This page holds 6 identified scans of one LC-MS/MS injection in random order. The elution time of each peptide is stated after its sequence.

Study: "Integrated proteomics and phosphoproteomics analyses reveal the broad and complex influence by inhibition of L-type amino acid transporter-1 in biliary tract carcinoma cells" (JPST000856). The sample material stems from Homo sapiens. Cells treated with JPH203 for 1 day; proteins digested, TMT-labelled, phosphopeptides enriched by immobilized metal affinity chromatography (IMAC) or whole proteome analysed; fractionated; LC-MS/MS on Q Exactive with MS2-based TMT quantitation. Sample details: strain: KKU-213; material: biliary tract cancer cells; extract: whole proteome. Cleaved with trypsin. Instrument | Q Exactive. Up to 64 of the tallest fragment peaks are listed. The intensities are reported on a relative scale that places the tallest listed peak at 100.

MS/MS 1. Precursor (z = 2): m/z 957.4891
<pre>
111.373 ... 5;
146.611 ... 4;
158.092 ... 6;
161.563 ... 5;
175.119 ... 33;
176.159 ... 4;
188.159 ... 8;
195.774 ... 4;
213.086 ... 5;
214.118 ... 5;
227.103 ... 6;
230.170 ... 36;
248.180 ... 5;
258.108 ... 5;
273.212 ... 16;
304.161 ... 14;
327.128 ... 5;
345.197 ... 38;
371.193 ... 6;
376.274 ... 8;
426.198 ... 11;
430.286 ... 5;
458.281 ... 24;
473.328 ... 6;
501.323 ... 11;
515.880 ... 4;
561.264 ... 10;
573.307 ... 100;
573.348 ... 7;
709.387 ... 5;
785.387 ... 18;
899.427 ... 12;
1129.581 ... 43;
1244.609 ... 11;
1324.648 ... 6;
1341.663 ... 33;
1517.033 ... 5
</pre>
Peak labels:
175.119 y1 +R
304.161 y2 +E
561.264 y4 +QE
1129.581 y9
1244.609 y10 +N[+0.9840]
1341.663 y11 +P
345.197 b1 +[+229.1629]-D
458.281 b2 +L
573.307 b3 +D
785.387 b5 +PN[+0.9840]
899.427 b6 +N
158.092 y1-NH3
1324.648 y11-NH3
430.286 a2
213.086 int. DP
214.118 int. NV
258.108 int. EQ
327.128 int. PN[+0.9840]N
371.193 int. IEQ
426.198 int. PN[+0.9840]NV
230.170 whole tag
Rank 1: [+229.1629]-DLDPN[+0.9840]NVIIEQEER 99%
Elution time: 93.0 minutes

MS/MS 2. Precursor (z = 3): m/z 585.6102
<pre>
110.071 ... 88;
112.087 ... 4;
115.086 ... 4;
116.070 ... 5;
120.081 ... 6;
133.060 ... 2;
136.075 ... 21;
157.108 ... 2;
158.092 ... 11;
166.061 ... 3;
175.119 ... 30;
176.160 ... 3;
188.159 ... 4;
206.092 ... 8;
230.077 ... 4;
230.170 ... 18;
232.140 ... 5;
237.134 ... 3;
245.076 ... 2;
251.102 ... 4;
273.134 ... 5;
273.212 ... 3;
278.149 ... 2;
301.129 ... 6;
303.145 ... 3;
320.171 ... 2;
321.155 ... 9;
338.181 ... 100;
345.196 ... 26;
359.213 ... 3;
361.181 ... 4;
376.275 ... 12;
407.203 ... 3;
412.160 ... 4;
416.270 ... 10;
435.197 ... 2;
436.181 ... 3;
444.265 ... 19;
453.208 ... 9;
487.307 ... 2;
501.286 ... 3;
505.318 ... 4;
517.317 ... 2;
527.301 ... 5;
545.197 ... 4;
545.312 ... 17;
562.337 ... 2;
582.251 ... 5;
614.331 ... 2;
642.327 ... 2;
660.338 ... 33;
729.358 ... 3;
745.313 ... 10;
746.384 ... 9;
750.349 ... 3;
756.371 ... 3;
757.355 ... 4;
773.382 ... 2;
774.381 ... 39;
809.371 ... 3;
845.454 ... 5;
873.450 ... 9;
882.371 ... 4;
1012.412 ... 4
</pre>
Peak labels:
175.119 y1 +R
338.181 y2 +Y
453.208 y3 +N[+0.9840]
582.251 y4 +E
745.313 y5 +Y
882.371 y6 +H
345.196 b1 +[+229.1629]-D
444.265 b2 +V
545.312 b3 +T
660.338 b4 +N[+0.9840]
774.381 b5 +N
873.450 b6 +V
157.108 y1-H2O
158.092 y1-NH3
320.171 y2-H2O
321.155 y2-NH3
435.197 y3-H2O
436.181 y3-NH3
527.301 b3-H2O
642.327 b4-H2O
756.371 b5-H2O
757.355 b5-NH3
416.270 a2
517.317 a3
746.384 a5
845.454 a6
230.077 int. N[+0.9840]N
237.134 int. VH
245.076 int. EN[+0.9840]
273.134 int. HY-CO
301.129 int. HY
545.197 int. HYEN[+0.9840]
110.071 immonium H
112.087 immonium R-NH3
136.075 immonium Y
230.170 whole tag
Rank 1: [+229.1629]-DVTN[+0.9840]NVHYEN[+0.9840]YR 95%
Elution time: 64.1 minutes

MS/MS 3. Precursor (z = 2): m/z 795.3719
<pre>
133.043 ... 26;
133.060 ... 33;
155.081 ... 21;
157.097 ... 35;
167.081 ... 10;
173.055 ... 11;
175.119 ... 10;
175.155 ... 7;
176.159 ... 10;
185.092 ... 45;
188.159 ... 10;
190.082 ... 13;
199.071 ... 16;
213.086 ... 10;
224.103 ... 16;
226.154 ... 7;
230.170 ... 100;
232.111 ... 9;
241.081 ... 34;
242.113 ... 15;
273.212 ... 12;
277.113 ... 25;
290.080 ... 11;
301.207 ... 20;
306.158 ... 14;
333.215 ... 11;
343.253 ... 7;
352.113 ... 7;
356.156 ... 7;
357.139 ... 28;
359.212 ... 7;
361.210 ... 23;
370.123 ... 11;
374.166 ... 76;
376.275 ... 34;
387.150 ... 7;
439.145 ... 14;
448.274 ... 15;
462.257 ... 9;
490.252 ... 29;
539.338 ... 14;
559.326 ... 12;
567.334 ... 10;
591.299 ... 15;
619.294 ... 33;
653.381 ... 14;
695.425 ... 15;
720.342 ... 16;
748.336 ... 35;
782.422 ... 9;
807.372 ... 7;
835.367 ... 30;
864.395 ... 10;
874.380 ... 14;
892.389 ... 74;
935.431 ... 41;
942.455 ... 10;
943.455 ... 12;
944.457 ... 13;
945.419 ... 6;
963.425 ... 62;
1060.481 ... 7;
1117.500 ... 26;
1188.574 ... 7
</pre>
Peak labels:
133.060 y1 +N
190.082 y2 +G
277.113 y3 +S
374.166 y4 +P
361.210 b1 +[+229.1629]-M
490.252 b2 +E
619.294 b3 +E
748.336 b4 +E
835.367 b5 +S
892.389 b6 +G
963.425 b7 +A
1060.481 b8 +P
1117.500 b9 +G
173.055 y2-NH3
356.156 y4-H2O
357.139 y4-NH3
874.380 b6-H2O
945.419 b7-H2O
333.215 a1
462.257 a2
591.299 a3
720.342 a4
807.372 a5
864.395 a6
935.431 a7
155.081 int. PG
157.097 int. GV
167.081 int. PS-H2O
185.092 int. PS
224.103 int. PSG-H2O
242.113 int. PSG
230.170 whole tag
Rank 1: [+229.1629]-MEEESGAPGVPSGN 99%
Elution time: 70.3 minutes

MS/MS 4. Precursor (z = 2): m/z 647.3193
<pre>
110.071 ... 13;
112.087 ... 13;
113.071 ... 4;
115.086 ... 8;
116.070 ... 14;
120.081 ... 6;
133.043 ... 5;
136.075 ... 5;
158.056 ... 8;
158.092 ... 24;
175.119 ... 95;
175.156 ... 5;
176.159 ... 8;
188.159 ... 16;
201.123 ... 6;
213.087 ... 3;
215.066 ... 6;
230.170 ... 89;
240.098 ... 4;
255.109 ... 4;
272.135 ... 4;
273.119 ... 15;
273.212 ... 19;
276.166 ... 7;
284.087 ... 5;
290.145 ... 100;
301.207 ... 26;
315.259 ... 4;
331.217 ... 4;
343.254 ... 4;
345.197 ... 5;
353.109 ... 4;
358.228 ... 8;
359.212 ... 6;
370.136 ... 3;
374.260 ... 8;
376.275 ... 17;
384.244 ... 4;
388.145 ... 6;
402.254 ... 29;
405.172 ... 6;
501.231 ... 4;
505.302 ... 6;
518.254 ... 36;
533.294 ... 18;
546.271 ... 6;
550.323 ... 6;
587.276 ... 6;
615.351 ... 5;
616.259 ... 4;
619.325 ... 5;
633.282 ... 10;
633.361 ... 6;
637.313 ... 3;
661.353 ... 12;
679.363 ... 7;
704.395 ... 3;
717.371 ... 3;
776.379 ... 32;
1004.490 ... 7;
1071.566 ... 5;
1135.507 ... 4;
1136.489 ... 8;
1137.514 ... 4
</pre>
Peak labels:
175.119 y1 +R
290.145 y2 +D
405.172 y3 +N[+0.9840]
518.254 y4 +L
633.282 y5 +N[+0.9840]
301.207 b1 +[+229.1629]-A
402.254 b2 +T
533.294 b3 +M
661.353 b4 +Q
776.379 b5 +N[+0.9840]
1004.490 b7 +LN[+0.9840]
158.092 y1-NH3
272.135 y2-H2O
273.119 y2-NH3
388.145 y3-NH3
501.231 y4-NH3
616.259 y5-NH3
384.244 b2-H2O
273.212 a1
374.260 a2
505.302 a3
633.361 a4
112.087 immonium R-NH3
230.170 whole tag
Rank 1: [+229.1629]-ATMQN[+0.9840]LN[+0.9840]DR 99%
Elution time: 61.2 minutes

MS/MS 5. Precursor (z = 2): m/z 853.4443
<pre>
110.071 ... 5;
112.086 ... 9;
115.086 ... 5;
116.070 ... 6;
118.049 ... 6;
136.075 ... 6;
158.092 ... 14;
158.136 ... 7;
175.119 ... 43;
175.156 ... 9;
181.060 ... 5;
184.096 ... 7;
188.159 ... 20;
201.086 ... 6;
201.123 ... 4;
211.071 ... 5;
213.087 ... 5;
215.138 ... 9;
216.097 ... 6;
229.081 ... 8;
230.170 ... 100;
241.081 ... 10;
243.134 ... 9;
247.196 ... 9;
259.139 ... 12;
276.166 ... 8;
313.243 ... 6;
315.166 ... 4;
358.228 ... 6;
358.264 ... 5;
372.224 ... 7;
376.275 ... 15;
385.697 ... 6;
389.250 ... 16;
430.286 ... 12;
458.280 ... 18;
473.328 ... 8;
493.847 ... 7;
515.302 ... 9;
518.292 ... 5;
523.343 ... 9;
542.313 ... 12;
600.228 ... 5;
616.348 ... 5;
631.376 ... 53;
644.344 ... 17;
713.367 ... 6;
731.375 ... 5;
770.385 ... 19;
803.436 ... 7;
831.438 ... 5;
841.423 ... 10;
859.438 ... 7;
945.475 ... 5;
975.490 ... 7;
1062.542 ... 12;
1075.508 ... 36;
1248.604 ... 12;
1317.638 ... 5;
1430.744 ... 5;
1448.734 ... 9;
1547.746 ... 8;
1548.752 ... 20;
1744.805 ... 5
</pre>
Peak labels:
175.119 y1 +R
276.166 y2 +T
389.250 y3 +I
518.292 y4 +E
631.376 y5 +I
1062.542 y9
1248.604 y11 +GE
458.280 b1 +[+229.1629]-K[+100.0160]
515.302 b2 +G
644.344 b3 +E
731.375 b4 +S
859.438 b5 +Q
1075.508 b7 +TD
1317.638 b9 +IE
158.092 y1-NH3
259.139 y2-NH3
372.224 y3-NH3
713.367 b4-H2O
841.423 b5-H2O
430.286 a1
616.348 a3
831.438 a5
215.138 int. IT
216.097 int. SQ
243.134 int. IE
112.086 immonium R-NH3
230.170 whole tag
Rank 1: [+229.1629]-K[+100.0160]GESQTDIEITR 90%
Elution time: 69.5 minutes

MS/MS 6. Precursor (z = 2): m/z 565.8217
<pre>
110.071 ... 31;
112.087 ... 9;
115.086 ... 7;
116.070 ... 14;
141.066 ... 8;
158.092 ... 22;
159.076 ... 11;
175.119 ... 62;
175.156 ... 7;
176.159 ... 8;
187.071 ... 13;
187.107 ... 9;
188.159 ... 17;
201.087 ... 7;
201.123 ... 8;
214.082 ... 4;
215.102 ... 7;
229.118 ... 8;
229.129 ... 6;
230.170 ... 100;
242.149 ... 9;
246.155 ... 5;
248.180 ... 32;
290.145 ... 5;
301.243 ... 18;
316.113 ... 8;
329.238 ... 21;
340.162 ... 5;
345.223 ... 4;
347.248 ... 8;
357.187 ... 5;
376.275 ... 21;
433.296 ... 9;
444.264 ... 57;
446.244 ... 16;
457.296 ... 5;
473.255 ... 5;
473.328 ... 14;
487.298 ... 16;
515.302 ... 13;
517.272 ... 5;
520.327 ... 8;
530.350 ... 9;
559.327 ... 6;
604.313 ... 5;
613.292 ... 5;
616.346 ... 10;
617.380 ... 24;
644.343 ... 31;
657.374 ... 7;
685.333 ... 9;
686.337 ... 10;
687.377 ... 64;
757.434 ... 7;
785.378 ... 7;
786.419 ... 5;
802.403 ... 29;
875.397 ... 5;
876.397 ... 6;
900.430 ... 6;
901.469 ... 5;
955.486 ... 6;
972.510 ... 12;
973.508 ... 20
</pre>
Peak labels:
175.119 y1 +R
246.155 y2 +A
487.298 y4 +LQ
616.346 y5 +E
687.377 y6 +A
802.403 y7 +N[+0.9840]
329.238 b1 +[+229.1629]-V
444.264 b2 +N[+0.9840]
515.302 b3 +A
644.343 b4 +E
757.434 b5 +L
158.092 y1-NH3
229.129 y2-NH3
357.187 y3-NH3
785.378 y7-NH3
301.243 a1
159.076 int. N[+0.9840]A-CO
187.071 int. N[+0.9840]A
201.087 int. AE
242.149 int. LQ
316.113 int. N[+0.9840]AE
112.087 immonium R-NH3
230.170 whole tag
Rank 1: [+229.1629]-VN[+0.9840]AELQAR 99%
Elution time: 58.2 minutes